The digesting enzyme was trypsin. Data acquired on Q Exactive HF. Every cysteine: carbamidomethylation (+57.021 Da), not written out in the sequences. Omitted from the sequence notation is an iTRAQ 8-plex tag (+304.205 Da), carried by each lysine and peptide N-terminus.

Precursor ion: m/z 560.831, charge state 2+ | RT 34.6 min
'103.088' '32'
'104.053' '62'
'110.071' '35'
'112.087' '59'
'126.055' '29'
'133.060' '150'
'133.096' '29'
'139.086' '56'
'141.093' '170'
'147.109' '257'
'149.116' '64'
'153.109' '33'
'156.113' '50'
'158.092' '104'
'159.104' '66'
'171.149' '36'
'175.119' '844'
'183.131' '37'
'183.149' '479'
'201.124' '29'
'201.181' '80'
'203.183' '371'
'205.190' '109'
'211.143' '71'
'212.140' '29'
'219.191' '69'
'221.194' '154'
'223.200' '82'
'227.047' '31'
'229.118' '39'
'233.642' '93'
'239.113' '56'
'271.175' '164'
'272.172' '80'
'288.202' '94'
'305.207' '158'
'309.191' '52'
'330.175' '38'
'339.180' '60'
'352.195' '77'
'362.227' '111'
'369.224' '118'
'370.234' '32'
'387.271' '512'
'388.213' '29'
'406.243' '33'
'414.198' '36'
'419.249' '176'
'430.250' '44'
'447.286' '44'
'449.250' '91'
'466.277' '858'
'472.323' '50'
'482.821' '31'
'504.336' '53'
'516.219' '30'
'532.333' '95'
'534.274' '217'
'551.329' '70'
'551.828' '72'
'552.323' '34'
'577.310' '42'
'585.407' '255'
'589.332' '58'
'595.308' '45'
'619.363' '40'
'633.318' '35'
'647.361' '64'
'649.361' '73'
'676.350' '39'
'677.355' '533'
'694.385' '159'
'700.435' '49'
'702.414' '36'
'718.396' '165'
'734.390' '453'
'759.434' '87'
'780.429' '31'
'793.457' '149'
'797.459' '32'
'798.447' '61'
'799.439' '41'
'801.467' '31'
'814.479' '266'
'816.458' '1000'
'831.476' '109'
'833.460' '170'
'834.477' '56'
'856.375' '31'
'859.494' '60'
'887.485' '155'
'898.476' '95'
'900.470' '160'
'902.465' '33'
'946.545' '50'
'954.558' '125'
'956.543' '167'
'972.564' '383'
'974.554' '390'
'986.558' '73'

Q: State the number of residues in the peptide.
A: It has 8 residues.

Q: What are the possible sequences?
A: GGISDVLR
Reliability: 0.99

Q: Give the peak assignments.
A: 175.119 y1, 288.202 y2, 387.271 y3, 589.332 y5, 702.414 y6, 759.434 y7, 362.227 b1, 419.249 b2, 532.333 b3, 619.363 b4, 734.390 b5, 833.460 b6, 946.545 b7, 158.092 y1-NH3, 271.175 y2-NH3, 504.336 a3, 551.828 prec-H2O++, 552.323 prec-NH3++, 112.087 imm R-NH3

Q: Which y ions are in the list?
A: y1, y2, y3, y5, y6 and y7.